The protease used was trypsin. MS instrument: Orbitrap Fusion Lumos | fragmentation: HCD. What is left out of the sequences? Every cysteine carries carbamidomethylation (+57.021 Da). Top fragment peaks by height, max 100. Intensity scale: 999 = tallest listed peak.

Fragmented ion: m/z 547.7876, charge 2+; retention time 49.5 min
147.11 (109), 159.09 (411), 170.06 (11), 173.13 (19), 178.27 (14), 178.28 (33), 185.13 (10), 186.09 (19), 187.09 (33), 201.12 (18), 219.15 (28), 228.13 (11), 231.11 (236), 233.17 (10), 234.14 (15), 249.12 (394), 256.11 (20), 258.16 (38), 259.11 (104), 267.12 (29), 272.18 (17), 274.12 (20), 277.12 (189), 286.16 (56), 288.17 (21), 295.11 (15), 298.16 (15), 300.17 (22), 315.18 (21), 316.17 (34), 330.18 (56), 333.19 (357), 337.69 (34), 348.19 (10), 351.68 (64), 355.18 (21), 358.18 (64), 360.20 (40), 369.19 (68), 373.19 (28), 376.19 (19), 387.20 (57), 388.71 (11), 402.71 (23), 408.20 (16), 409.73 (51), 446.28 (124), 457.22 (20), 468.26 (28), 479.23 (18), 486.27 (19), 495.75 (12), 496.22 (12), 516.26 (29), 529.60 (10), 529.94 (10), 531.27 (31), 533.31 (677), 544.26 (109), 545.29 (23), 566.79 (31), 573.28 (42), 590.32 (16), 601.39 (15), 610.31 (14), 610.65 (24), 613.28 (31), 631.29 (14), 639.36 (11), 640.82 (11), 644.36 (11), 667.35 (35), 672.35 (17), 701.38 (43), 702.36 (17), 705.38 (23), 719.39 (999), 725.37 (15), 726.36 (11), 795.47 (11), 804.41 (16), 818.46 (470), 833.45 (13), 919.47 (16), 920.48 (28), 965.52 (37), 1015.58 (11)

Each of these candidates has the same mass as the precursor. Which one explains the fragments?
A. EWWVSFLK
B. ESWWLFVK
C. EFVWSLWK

Result: C, EFVWSLWK. b and y ions matched: 2 for A, 2 for B and 11 for C.

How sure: 99%
Assignments: 147.11 y1, 159.09 immonium W, 173.13 internal SL-CO, 201.12 internal SL, 249.12 a2, 256.11 internal WS-H2O, 258.16 internal VW-CO, 259.11 b2-H2O, 272.18 internal LW-CO, 274.12 internal WS, 277.12 b2, 286.16 internal VW, 300.17 internal LW, 315.18 y2-H2O, 316.17 y2-NH3, 333.19 y2, 348.19 a3, 351.68 y5-NH3^2, 355.18 internal VWS-H2O, 358.18 b3-H2O, 360.20 y5^2, 369.19 internal WSL-H2O, 373.19 internal VWS, 376.19 b3, 387.20 internal WSL, 409.73 y6^2, 446.28 y3, 486.27 internal VWSL, 533.31 y4, 544.26 b4-H2O, 573.28 internal WSLW, 631.29 b5-H2O, 701.38 y5-H2O, 702.36 y5-NH3, 719.39 y5, 818.46 y6, 965.52 y7